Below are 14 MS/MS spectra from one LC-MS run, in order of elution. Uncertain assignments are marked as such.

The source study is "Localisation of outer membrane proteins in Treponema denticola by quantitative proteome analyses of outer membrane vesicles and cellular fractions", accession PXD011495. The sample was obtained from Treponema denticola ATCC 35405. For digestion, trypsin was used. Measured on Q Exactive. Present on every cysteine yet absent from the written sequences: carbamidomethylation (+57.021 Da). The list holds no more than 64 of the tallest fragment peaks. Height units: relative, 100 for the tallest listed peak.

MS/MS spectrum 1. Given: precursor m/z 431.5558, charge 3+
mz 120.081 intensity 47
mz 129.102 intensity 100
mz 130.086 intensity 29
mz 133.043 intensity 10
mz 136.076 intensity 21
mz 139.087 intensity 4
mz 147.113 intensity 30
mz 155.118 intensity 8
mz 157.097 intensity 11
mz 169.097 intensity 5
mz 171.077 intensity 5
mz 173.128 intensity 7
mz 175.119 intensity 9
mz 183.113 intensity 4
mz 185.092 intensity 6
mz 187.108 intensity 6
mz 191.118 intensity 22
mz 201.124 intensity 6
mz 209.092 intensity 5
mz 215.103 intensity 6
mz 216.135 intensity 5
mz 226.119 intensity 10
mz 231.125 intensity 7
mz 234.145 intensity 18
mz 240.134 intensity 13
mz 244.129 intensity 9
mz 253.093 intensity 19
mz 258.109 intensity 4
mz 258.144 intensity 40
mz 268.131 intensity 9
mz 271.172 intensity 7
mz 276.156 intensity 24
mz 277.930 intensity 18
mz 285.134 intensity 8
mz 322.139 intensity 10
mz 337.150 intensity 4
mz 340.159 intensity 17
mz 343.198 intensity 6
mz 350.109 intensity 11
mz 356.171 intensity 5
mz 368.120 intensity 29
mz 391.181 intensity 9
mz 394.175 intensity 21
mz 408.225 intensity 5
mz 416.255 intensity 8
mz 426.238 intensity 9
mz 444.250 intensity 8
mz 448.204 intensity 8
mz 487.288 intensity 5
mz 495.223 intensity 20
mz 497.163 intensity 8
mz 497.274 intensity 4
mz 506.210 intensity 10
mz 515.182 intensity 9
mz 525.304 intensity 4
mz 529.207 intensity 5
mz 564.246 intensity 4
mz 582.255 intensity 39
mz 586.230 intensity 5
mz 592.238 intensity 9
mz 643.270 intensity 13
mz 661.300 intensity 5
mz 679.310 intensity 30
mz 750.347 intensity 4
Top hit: unknown

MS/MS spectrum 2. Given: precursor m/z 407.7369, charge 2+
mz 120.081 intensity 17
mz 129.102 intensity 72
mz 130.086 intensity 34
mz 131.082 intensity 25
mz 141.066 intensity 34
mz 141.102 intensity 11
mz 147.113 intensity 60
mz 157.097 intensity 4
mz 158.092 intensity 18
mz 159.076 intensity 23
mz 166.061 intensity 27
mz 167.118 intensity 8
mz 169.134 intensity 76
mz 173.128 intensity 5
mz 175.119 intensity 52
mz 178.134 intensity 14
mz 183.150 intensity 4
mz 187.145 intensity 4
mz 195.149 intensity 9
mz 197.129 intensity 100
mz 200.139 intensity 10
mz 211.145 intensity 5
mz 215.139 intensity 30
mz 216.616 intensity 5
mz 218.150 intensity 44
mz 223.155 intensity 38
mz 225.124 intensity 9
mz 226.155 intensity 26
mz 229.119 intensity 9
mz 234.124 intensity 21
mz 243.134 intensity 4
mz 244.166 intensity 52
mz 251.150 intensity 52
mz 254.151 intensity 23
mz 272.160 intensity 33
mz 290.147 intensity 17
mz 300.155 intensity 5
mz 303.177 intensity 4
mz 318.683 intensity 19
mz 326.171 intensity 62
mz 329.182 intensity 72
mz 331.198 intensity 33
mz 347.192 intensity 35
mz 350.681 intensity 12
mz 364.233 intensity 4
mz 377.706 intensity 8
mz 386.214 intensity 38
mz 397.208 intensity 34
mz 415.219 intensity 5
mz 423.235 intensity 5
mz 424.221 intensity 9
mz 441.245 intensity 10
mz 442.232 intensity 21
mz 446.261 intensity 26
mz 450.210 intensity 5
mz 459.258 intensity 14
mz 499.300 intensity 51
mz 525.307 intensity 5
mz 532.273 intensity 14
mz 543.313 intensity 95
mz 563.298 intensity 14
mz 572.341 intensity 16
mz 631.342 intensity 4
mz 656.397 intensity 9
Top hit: ELIQSPK
Certainty: probable
Elemental formula: C36H63N9O12
Matched peaks: y1 147.113 | y2 244.166 | y3 331.198 | y4 459.258 | y5 572.341 | b2 243.134 | y1-H2O 129.102 | y1-NH3 130.086 | y2-H2O 226.155 | y4-H2O 441.245 | y4-NH3 442.232 | b2-H2O 225.124 | a2 215.139

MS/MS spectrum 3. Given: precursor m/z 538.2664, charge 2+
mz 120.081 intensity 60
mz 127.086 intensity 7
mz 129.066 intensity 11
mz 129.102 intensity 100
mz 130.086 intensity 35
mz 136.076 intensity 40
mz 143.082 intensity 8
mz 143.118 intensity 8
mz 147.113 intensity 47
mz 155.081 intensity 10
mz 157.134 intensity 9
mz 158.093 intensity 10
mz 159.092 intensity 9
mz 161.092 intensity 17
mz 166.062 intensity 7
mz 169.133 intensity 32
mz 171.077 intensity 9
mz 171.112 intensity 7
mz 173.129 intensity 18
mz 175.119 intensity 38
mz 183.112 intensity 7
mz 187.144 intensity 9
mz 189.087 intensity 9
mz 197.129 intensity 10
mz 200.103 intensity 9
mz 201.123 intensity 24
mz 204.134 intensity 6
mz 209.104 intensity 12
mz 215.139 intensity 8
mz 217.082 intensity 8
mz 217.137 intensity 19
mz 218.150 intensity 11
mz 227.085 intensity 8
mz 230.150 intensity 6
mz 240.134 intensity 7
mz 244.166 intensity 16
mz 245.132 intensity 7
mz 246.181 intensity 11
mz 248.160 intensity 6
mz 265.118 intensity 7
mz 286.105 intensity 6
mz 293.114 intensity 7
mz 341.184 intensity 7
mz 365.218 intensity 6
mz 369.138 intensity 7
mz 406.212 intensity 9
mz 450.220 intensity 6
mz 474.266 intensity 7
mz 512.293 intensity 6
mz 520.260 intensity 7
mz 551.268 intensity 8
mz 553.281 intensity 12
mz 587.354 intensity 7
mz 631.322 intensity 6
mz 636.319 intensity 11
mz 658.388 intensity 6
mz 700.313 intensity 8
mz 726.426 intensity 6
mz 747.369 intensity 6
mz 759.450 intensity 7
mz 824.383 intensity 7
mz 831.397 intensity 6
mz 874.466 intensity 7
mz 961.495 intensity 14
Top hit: IMAEWSNPK
Certainty: likely
Matched peaks: y1 147.113 | y2 244.166 | y5 631.322 | y7 831.397 | b2 245.132 | y1-H2O 129.102 | y1-NH3 130.086 | y3-NH3 341.184 | b6-H2O 700.313 | a2 217.137 | imm(W) 159.092

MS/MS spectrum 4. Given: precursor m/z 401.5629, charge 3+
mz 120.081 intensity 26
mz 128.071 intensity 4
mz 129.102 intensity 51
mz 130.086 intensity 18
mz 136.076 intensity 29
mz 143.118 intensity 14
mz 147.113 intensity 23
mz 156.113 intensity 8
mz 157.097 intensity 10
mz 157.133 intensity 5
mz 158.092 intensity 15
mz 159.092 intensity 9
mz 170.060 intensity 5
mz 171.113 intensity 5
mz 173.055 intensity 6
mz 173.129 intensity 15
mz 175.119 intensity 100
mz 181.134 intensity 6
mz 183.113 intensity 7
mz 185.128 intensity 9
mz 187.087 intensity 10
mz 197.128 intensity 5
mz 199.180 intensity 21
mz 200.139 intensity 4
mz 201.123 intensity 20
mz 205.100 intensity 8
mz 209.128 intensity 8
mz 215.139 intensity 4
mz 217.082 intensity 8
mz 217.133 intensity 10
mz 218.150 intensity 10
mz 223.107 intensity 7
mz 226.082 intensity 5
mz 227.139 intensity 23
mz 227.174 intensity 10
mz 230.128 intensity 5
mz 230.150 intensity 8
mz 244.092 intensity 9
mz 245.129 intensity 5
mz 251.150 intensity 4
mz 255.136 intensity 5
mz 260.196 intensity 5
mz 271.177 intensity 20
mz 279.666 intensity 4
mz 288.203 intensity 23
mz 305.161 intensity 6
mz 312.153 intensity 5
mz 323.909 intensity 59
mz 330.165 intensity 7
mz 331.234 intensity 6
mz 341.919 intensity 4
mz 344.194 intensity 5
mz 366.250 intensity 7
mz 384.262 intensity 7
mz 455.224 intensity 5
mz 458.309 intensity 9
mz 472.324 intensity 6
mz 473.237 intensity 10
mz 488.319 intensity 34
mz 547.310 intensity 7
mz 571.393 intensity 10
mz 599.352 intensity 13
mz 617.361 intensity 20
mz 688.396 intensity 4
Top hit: TKNEIESLIR
Certainty: confident
Elemental formula: C51H91N15O18
Matched peaks: y1 175.119 | y2 288.203 | y4 488.319 | y5 617.361 | b2 230.150 | b3 344.194 | b4 473.237 | y1-NH3 158.092 | y2-NH3 271.177 | y3-NH3 384.262 | y5-H2O 599.352 | b4-H2O 455.224 | int. IES-H2O 312.153 | int. IES 330.165

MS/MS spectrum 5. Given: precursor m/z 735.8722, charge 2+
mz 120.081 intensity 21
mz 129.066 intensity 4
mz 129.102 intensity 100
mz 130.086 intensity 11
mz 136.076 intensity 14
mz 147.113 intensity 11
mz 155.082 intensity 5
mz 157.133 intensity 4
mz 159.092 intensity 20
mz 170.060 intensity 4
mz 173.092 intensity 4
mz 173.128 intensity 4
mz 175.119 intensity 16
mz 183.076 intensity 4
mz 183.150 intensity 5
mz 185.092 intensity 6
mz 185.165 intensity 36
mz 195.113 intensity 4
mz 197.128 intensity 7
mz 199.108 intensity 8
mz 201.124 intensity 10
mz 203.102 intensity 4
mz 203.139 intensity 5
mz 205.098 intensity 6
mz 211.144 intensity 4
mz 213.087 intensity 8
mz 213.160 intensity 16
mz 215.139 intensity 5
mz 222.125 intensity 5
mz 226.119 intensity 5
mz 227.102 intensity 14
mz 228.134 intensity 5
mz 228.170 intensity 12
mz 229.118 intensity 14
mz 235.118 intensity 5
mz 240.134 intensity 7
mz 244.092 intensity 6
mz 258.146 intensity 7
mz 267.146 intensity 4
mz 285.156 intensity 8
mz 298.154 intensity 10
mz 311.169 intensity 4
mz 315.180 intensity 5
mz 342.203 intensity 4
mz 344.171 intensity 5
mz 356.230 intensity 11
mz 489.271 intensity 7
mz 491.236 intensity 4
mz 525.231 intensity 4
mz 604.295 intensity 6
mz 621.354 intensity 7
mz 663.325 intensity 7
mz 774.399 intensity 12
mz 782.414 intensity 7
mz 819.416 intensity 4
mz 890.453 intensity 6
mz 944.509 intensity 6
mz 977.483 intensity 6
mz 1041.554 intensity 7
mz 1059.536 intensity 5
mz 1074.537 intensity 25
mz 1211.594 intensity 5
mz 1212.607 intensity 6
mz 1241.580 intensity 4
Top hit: none found

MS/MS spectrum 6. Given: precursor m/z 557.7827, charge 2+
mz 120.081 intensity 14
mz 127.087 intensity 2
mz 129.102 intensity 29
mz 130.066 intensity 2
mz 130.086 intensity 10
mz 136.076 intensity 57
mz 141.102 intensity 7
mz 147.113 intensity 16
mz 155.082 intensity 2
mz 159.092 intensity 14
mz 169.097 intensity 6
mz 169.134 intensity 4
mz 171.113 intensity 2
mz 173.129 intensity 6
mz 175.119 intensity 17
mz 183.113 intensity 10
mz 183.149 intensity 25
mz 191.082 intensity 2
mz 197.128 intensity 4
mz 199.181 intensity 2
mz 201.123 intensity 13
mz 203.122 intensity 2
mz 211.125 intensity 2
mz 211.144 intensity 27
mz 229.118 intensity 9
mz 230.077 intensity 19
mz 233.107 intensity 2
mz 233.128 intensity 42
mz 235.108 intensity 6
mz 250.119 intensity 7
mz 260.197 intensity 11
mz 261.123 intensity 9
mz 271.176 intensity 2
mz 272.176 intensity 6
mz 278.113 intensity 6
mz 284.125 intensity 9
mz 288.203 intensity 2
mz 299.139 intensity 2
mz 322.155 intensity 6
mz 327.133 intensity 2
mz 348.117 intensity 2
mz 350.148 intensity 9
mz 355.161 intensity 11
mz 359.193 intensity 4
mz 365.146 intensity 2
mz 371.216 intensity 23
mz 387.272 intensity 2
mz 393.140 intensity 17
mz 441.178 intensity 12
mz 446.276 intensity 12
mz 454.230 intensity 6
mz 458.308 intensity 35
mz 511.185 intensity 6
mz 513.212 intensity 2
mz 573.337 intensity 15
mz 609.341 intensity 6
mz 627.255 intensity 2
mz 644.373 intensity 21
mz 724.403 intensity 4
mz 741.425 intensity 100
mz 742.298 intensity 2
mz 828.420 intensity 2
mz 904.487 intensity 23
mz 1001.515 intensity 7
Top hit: IDNYYWLK
Certainty: probable
Elemental formula: C55H75N11O14
Matched peaks: y1 147.113 | y2 260.197 | y3 446.276 | y4 609.341 | b2 229.118 | y1-H2O 129.102 | y1-NH3 130.086 | a2 201.123 | imm(Y) 136.076 | imm(W) 159.092

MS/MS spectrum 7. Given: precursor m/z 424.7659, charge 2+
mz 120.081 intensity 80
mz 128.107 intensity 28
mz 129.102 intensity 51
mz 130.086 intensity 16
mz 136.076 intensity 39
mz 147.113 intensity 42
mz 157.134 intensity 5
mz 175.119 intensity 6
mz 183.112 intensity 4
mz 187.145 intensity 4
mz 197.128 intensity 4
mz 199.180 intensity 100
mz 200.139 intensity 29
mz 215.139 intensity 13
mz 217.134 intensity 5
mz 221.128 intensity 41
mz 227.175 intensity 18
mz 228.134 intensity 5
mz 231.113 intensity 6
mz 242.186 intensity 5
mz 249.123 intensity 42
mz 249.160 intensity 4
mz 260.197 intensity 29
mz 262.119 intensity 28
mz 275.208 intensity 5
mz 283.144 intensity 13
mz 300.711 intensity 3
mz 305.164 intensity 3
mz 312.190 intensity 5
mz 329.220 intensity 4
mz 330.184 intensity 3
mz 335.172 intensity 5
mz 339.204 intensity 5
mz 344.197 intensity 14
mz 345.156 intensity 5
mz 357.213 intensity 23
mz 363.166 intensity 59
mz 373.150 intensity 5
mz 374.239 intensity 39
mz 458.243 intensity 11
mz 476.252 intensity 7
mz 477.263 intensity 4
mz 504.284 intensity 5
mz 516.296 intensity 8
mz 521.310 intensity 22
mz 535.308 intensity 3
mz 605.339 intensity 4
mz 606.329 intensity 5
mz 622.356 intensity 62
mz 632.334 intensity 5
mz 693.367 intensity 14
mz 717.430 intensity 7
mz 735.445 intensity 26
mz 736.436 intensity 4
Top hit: ILTFNLK
Certainty: confident
Elemental formula: C41H69N9O10
Matched peaks: y1 147.113 | y2 260.197 | y3 374.239 | y4 521.310 | y5 622.356 | y6 735.445 | b2 227.175 | y1-H2O 129.102 | y1-NH3 130.086 | y2-H2O 242.186 | y3-NH3 357.213 | y4-NH3 504.284 | y6-H2O 717.430 | a2 199.180 | int. LT-CO 187.145 | int. LT-H2O 197.128 | int. NL-CO 200.139 | int. LT 215.139 | int. TF-CO 221.128 | int. NL 228.134 | int. TF-H2O 231.113 | int. TF 249.123 | int. FN 262.119 | int. TFN-H2O 345.156 | int. TFN 363.166 | int. LTFN 476.252 | imm(F) 120.081

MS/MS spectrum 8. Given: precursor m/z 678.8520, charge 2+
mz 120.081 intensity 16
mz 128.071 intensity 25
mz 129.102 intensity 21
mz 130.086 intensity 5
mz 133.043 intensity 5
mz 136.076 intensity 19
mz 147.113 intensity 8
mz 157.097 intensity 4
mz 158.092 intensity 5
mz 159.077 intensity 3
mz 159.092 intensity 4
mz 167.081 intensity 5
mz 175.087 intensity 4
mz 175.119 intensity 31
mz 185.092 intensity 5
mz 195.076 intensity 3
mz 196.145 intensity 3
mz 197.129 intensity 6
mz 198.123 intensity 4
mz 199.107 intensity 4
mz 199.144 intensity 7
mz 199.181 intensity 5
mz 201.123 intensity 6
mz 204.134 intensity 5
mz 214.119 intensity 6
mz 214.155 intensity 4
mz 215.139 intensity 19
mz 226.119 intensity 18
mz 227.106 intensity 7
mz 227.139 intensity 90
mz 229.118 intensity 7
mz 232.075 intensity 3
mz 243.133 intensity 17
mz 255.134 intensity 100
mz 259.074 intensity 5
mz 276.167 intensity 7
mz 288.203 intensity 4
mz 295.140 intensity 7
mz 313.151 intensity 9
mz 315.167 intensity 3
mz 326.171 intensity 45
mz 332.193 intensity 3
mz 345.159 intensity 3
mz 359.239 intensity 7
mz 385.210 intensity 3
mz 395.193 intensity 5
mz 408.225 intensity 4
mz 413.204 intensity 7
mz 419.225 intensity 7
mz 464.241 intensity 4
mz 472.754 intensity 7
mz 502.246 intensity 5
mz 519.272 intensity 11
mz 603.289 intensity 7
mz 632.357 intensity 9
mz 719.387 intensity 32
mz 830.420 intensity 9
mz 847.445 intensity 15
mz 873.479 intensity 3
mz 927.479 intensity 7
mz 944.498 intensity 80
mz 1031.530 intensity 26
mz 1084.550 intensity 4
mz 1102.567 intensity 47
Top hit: not identified

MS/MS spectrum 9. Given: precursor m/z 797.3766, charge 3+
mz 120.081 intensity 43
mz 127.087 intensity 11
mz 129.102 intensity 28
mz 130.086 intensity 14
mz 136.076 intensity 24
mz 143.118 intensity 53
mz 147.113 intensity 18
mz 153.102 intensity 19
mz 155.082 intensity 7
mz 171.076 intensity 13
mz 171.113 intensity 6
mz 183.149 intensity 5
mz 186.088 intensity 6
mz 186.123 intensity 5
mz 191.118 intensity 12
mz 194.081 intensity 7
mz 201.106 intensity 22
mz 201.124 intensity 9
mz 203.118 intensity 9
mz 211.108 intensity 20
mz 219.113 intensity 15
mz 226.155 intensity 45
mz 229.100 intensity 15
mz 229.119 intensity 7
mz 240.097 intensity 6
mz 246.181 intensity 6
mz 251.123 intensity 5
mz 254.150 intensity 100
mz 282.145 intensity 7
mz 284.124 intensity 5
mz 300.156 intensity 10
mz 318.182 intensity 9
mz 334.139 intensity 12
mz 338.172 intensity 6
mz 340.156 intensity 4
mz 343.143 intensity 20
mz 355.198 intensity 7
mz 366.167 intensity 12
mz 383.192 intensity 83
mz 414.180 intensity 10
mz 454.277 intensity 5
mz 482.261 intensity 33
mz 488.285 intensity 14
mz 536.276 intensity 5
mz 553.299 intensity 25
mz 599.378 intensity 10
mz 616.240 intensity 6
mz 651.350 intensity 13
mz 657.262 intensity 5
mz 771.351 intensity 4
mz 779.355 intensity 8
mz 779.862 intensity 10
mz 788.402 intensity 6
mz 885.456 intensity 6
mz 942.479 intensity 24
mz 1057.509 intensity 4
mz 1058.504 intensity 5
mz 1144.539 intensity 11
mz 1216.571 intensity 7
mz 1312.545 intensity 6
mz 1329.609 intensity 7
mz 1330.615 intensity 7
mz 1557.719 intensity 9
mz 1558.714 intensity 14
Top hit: unknown

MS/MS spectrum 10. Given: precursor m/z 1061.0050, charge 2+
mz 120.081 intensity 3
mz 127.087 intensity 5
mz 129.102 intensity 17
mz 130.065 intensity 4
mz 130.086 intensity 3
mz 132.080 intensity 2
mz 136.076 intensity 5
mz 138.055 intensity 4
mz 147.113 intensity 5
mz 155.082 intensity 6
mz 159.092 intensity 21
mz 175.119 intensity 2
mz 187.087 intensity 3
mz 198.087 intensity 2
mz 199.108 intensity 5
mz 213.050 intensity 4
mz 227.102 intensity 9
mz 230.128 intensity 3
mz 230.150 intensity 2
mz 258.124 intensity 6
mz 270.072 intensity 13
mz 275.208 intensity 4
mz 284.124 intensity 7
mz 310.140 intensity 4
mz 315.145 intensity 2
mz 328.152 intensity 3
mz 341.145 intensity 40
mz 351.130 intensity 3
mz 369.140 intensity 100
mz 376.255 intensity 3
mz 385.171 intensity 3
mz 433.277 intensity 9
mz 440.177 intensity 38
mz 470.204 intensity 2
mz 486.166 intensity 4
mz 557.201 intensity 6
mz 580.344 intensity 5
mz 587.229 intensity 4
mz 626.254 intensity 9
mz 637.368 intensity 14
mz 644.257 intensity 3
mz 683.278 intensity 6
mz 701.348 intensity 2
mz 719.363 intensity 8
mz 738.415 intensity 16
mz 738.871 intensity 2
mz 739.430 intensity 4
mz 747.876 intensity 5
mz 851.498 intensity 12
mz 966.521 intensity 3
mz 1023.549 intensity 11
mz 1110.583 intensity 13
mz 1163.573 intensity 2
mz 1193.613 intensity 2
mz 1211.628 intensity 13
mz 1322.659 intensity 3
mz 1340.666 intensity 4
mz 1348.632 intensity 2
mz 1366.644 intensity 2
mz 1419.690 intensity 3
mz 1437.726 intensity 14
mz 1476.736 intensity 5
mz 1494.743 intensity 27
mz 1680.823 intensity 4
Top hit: unassigned

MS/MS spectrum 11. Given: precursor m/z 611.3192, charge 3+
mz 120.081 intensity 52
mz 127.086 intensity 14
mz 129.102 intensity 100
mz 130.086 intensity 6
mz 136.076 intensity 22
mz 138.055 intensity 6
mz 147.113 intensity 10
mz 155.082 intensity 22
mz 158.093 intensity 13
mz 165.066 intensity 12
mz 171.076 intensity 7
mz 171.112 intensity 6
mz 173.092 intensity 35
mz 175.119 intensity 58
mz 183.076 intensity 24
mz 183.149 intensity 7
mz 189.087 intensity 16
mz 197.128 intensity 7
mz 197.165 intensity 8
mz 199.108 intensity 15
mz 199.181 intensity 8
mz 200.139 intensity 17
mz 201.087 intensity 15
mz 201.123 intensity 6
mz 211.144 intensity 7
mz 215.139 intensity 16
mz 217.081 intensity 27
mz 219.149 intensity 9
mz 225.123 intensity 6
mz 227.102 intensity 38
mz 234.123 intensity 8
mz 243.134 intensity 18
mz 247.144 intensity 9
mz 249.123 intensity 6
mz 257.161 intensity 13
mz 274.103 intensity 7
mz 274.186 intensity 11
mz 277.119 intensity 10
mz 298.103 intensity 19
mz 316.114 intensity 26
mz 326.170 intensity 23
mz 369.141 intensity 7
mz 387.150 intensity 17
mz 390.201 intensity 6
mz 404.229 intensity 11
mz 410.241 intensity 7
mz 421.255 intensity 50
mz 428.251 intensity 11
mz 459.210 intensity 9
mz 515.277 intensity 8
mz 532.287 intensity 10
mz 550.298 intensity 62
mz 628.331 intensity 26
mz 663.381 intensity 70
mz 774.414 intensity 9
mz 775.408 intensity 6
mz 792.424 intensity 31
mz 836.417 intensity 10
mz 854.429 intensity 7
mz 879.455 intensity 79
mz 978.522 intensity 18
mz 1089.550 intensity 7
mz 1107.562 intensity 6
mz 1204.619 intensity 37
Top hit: no peptide assigned

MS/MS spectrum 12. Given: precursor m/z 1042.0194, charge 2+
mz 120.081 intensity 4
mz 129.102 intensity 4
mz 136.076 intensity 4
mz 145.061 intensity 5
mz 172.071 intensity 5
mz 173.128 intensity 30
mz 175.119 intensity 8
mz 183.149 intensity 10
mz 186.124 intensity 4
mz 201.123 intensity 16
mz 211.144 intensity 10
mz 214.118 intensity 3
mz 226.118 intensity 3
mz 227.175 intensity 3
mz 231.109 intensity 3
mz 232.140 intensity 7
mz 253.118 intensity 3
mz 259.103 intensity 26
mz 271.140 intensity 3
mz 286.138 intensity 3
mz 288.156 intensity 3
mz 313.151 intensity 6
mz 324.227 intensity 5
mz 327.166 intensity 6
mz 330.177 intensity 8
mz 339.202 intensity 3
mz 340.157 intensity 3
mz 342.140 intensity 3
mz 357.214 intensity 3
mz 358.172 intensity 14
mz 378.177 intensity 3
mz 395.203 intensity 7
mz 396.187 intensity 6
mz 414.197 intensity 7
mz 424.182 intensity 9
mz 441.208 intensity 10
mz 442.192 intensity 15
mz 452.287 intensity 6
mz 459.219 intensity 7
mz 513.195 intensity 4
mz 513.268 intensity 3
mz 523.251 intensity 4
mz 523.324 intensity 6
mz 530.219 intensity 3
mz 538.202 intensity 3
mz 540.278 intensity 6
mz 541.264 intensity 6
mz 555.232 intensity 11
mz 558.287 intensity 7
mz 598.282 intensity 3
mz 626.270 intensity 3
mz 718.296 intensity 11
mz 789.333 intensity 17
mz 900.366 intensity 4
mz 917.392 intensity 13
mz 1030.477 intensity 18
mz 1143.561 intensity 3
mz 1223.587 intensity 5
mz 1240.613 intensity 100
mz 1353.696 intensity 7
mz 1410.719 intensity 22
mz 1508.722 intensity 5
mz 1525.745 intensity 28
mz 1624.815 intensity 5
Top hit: no reliable match

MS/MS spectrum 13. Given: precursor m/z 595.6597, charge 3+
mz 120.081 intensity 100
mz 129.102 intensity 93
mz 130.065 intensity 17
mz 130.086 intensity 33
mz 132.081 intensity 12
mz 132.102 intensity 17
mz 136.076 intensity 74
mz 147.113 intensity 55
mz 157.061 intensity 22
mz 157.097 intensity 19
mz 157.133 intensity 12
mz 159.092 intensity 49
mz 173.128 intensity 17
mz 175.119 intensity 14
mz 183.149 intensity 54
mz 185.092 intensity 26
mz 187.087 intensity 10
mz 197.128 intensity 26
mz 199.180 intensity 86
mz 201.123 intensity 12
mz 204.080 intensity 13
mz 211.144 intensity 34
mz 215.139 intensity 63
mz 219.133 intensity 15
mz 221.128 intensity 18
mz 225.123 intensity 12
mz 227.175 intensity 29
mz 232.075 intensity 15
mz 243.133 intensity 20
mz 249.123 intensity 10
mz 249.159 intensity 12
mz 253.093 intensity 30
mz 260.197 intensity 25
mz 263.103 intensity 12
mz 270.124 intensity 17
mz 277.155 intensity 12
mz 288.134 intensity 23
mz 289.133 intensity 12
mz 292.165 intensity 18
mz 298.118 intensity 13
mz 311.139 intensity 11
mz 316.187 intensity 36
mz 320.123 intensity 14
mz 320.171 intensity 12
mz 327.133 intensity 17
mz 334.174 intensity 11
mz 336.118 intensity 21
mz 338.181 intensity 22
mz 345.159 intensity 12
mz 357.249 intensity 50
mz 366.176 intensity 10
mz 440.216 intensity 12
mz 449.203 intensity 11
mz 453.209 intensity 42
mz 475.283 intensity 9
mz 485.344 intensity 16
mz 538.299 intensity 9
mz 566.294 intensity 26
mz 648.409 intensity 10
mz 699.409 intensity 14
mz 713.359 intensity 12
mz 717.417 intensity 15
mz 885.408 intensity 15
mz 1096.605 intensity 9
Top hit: LLEWFDGYLYKPLK
Certainty: confident
Elemental formula: C90H129N17O21
Matched peaks: y1 147.113 | y2 260.197 | y3 357.249 | y4 485.344 | y5 648.409 | y9 1096.605 | b2 227.175 | y1-H2O 129.102 | y1-NH3 130.086 | a2 199.180 | int. FDG 320.123 | int. GYL 334.174 | int. DGY 336.118 | int. YLY 440.216 | int. DGYL 449.203 | imm(F) 120.081 | imm(Y) 136.076 | imm(W) 159.092

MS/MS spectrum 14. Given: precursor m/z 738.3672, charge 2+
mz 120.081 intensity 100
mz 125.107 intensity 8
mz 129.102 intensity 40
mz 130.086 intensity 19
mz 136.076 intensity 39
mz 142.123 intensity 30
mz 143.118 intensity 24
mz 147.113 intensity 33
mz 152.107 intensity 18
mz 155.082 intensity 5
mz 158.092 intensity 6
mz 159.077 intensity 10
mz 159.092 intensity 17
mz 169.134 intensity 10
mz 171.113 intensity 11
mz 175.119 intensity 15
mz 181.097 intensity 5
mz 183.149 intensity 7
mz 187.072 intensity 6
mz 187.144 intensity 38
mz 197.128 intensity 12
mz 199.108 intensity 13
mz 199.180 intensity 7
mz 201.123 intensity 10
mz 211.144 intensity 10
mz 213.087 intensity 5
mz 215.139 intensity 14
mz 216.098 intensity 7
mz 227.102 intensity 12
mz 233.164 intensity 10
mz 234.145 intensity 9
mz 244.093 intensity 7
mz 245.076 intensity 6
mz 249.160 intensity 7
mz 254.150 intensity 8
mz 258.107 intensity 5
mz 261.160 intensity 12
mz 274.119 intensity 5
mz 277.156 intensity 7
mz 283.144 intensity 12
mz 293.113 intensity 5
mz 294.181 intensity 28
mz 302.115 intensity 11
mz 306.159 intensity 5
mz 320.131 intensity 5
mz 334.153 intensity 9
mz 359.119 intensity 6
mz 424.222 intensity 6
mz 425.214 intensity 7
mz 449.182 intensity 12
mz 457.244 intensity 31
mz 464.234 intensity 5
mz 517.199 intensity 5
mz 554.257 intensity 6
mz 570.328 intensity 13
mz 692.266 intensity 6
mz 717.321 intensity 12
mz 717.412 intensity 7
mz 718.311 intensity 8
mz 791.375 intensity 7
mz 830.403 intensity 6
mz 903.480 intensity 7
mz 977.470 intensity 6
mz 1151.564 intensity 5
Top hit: LTGGEDWFIYFK
Certainty: probable
Elemental formula: C73H98N14O19
Matched peaks: y1 147.113 | y2 294.181 | y3 457.244 | y4 570.328 | y6 903.480 | b2 215.139 | y1-H2O 129.102 | y1-NH3 130.086 | y2-NH3 277.156 | b2-H2O 197.128 | b3-H2O 254.150 | a2 187.144 | int. TG 159.077 | int. GE 187.072 | int. TGG 216.098 | int. FI-CO 233.164 | int. GGE 244.093 | int. ED 245.076 | int. FI 261.160 | int. DW-CO 274.119 | int. DW 302.115 | int. WF-CO 306.159 | int. WF 334.153 | int. GGED 359.119 | int. FIY 424.222 | int. DWF 449.182 | imm(F) 120.081 | imm(Y) 136.076 | imm(W) 159.092